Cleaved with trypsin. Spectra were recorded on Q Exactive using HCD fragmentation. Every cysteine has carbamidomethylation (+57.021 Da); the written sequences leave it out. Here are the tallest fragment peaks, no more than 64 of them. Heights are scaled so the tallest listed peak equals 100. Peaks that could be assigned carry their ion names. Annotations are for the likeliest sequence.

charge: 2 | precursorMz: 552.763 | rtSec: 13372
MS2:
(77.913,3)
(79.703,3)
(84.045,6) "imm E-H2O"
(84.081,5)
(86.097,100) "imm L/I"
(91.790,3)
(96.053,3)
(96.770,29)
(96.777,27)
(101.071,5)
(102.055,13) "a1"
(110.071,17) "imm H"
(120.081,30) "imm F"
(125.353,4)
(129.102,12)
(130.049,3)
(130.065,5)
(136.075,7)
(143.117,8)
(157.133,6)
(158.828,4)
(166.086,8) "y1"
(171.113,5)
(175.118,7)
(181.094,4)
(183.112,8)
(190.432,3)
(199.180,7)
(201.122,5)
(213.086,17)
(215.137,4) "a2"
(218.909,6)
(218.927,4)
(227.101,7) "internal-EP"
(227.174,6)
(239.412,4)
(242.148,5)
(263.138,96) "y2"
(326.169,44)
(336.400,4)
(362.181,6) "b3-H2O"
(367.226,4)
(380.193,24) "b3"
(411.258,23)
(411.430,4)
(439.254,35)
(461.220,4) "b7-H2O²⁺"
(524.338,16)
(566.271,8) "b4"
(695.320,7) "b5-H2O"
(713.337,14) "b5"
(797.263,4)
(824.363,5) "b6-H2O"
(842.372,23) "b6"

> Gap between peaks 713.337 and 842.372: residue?
The interval measures 129.035 and matches glutamate (E), residue mass 129.043.

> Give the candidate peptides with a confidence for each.
ELHWFEPF, near certain, 98%